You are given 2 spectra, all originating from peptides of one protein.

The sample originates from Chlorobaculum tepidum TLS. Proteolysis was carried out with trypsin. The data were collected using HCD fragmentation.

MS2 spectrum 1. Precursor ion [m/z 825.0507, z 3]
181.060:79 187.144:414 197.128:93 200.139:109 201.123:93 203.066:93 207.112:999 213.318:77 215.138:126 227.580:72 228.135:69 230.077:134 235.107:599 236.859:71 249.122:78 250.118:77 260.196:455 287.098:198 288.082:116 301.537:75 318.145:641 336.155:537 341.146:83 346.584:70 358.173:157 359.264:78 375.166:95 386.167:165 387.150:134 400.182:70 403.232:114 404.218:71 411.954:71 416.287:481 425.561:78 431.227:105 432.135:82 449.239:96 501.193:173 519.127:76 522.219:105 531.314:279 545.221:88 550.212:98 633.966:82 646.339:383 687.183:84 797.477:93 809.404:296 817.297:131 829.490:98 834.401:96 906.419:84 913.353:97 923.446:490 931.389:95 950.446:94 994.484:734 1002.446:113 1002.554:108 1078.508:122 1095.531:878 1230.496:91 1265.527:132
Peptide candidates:
* SFTIGDNVDSDNITANYDN[Deamidated]GVLK (confidence 99%)
Interpreted peaks: y2 (260.196), y3 (359.264), y4 (416.287), y5 (531.314), y6 (646.339), y7 (809.404), y8 (923.446), y9 (994.484), y10 (1095.531), b2 (235.107), b3 (336.155), b4 (449.239), b8 (834.401), b12 (1265.527), y8-NH3 (906.419), y10-NH3 (1078.508), b3-H2O (318.145), b4-H2O (431.227), a2 (207.112), internal-TI-CO (187.144), internal-TI-H2O (197.128), internal-NI-CO (200.139), internal-DS (203.066), internal-TI (215.138), internal-NI (228.135), internal-DN (230.077), internal-FT (249.122), internal-GDN (287.098), internal-DN[Deamidated]G (288.082), internal-GDNV (386.167), internal-DN[Deamidated]GV (387.150), internal-IGDN (400.182), internal-DSDN (432.135)

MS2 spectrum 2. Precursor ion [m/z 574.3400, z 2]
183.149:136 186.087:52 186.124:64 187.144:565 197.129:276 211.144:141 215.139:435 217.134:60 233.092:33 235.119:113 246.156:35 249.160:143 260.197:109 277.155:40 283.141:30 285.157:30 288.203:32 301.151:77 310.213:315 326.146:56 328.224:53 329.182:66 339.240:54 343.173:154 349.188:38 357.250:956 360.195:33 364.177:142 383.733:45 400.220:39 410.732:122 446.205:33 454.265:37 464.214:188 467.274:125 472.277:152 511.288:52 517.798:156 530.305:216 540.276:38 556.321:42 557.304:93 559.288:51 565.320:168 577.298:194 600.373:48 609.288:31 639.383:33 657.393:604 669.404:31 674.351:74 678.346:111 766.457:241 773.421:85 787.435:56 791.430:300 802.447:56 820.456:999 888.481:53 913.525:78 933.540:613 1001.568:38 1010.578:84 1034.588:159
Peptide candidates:
* LTLYGKDPLK (confidence 99%)
Interpreted peaks: y2 (260.197), y3 (357.250), y4 (472.277), y5 (600.373), y6 (657.393), y7 (820.456), y7++ (410.732), y8 (933.540), y8++ (467.274), y9 (1034.588), y9++ (517.798), b2 (215.139), b3 (328.224), b7 (791.430), b8 (888.481), b9 (1001.568), y3-H2O (339.240), y4-H2O (454.265), y6-H2O (639.383), y7-H2O (802.447), b2-H2O (197.129), b3-H2O (310.213), b7-H2O (773.421), a2 (187.144), internal-PL-CO (183.149), internal-GK (186.124), internal-PL (211.144), internal-LY-CO (249.160), internal-LY (277.155), internal-GKD (301.151), internal-YGK (349.188), internal-YGKD (464.214)

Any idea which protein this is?
Heat shock protein, Hsp20 family (CT1970, Q8KB28).

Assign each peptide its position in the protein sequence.
LTLYGKDPLK (3-12), SFTIGDNVDSDNITANYDNGVLK (101-123).

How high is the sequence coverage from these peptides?
Sequence coverage: 33/142 residues, 23%.